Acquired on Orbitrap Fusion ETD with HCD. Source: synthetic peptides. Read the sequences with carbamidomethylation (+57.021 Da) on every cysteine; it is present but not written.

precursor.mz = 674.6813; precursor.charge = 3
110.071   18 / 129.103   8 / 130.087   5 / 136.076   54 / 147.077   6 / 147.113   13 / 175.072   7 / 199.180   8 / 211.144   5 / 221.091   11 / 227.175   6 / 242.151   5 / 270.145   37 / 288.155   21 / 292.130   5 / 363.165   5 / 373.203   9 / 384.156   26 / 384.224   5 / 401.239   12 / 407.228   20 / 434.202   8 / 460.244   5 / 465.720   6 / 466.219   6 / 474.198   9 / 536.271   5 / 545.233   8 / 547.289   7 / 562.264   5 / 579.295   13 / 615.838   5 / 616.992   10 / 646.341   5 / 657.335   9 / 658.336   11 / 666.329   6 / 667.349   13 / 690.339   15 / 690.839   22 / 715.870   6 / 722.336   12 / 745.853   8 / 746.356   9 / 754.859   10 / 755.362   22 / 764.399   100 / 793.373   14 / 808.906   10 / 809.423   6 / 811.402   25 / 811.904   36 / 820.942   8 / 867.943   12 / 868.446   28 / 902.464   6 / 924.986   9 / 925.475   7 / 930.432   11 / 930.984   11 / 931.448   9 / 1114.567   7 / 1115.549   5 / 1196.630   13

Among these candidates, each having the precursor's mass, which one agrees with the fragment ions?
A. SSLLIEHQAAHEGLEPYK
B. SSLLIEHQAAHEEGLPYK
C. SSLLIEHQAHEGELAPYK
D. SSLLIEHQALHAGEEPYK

SSLLIEHQALHAGEEPYK, option D. Number of matched b and y ions: 11 for A, 10 for B, 10 for C and 14 for D.

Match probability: 99%
Fragment ions: 136.076 [immonium Y], 270.145 [b3-H2O+], 811.904 [y14++ isotope], 811.402 [y14++], 690.839 [y12++ isotope], 288.155 [b3+], 407.228 [y3+], 110.071 [immonium H], 690.339 [y12++], 793.373 [y7+], 147.113 [y1+], 722.336 [y6+], 401.239 [b4+], 867.943 [y15++], 930.432 [y8+], 754.859 [y13++], 746.356 [y13-H2O++ isotope], 931.448 [y8+ isotope], 129.103 [y1-H2O+], 745.853 [y13-H2O++], 175.072 [b2+], 147.077 [a2+], 466.219 [y8++ isotope], 465.720 [y8++], 130.087 [y1-NH3+], 536.271 [y4+]